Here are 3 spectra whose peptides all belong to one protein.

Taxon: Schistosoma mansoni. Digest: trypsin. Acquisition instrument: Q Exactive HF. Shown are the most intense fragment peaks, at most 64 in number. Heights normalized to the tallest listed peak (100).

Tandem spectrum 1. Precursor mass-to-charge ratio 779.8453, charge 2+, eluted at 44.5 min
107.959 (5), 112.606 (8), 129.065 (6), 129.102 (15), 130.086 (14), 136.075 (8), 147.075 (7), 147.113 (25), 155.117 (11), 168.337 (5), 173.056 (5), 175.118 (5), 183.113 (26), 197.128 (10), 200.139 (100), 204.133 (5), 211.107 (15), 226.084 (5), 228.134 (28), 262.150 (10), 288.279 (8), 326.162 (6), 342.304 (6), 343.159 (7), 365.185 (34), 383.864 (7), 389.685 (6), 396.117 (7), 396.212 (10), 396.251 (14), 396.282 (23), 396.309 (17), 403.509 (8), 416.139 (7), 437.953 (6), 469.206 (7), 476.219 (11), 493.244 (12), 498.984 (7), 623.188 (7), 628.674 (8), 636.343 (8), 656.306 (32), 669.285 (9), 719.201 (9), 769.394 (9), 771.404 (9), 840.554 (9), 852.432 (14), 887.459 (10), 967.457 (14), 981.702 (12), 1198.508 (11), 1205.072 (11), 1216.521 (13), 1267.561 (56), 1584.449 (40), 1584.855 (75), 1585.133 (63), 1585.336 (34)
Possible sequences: {"NLDGQDM(+15.99)LYQSMK": 0.99}
Labelled peaks:
  129.102 y1-H2O
  130.086 y1-NH3
  136.075 imm Y
  147.113 y1
  200.139 a2
  211.107 b2-NH3
  228.134 b2
  343.159 b3
  365.185 y3
  416.139 internal DGQD
  476.219 y4-NH3
  493.244 y4
  656.306 y5
  769.394 y6
  852.432 y7-CH4SO
  967.457 y8-CH4SO
  1216.521 y10
  1267.561 y11-CH4SO

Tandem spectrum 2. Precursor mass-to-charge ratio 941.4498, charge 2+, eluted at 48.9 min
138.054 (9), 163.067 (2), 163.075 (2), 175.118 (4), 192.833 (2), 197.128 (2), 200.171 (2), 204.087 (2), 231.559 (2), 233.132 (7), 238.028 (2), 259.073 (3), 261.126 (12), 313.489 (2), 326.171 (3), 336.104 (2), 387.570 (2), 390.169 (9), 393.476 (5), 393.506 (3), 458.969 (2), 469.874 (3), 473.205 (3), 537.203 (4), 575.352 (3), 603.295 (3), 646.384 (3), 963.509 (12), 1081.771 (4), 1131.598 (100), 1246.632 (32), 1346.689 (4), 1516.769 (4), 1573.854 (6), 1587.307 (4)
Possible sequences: {"M(+15.99)LEM(+15.99)VDPASETASTVIR": 0.99}
Labelled peaks:
  175.118 y1
  197.128 b2-CH4SO
  233.132 a2
  261.126 b2
  326.171 b3-CH4SO
  390.169 b3
  473.205 b4-CH4SO
  537.203 b4
  575.352 y5
  646.384 y6
  963.509 y9
  1131.598 y11
  1246.632 y12

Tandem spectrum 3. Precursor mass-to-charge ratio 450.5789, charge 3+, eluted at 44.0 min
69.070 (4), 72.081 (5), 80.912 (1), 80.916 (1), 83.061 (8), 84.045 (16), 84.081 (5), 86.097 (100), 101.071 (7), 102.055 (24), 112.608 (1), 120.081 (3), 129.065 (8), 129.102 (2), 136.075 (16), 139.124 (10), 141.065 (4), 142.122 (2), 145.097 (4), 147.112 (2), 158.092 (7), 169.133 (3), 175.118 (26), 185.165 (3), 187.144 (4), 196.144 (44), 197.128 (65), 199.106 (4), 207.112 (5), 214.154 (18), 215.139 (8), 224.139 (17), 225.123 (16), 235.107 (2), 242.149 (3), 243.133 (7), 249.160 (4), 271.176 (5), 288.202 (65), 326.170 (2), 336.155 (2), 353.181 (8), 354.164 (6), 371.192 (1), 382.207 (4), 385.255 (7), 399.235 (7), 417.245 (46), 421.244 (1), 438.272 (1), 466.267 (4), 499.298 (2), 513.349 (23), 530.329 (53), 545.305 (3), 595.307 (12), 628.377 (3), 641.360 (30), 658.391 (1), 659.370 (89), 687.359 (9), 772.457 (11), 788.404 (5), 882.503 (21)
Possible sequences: {"ITAYLC(+57.02)DPLRK": 0.98}
Labelled peaks:
  84.081 imm K-NH3
  86.097 imm L/I
  129.102 y1-H2O
  136.075 imm Y
  147.112 y1
  187.144 a2
  197.128 b2-H2O
  215.139 b2
  326.170 internal DPL
  336.155 internal TAY
  513.349 y4
  628.377 y5
  788.404 y6
Probably co-isolated: QLEIEIR (2+, m/z 450.76): y1 175.118, b2 242.149, y2 288.202, b3 371.192, y3 417.245, y4 530.329, y5 659.370, y6 772.457

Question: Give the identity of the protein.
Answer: AP complex subunit beta (A0A3Q0KED0).

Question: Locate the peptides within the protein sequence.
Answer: ITAYLCDPLRK (145-155), MLEMVDPASETASTVIR (296-312), NLDGQDMLYQSMK (925-937).

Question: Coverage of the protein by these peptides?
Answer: 41 of its 982 residues (4%).